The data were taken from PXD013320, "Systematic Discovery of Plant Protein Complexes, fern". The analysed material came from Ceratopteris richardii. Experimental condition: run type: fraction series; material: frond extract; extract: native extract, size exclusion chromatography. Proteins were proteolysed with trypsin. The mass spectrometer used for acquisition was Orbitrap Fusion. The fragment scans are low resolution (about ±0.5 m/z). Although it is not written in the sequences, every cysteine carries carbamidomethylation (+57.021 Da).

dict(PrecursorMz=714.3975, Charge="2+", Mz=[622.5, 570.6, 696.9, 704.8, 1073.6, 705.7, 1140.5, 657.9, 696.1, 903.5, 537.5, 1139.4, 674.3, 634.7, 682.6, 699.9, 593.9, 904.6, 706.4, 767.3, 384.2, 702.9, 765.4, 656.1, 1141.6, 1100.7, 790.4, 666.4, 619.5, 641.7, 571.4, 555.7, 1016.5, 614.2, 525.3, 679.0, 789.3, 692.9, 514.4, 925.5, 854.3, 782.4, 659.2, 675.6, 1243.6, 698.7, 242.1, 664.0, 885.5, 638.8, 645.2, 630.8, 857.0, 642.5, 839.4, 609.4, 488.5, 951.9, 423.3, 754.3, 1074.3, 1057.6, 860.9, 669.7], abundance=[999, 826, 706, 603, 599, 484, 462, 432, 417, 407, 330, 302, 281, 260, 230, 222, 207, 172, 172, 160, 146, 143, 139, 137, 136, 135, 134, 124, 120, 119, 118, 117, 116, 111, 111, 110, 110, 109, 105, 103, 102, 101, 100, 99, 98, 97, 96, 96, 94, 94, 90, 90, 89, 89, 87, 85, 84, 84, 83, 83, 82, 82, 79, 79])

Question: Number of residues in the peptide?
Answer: Peptide length = 13 residues.

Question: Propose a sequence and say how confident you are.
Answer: IAGLGLNDEELKR, 99%

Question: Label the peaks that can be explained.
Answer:
674.3	y5
789.3	y6
903.5	y7
1016.5	y8
1073.6	y9
537.5	y9^2
593.9	y10^2
1243.6	y11
622.5	y11^2
657.9	y12^2
242.1	b3
525.3	b6
754.3	b8
885.5	y7-18
384.2	a5
904.6	y7 13C

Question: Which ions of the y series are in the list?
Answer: y5, y6, y7, y8, y9, y10, y11 and y12.

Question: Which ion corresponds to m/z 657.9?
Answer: For m/z 657.9, the assignment is y12^2: the last 12 residues (AGLGLNDEELKR), charge 2+.

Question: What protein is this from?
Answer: Methyltransferase type 11 domain-containing protein (KP509_26G068200, A0A8T2RNP2), residues 161 to 173.

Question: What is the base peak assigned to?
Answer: Assignment for m/z 622.5: y11^2, i.e. the last 11 residues (GLGLNDEELKR), charge 2+.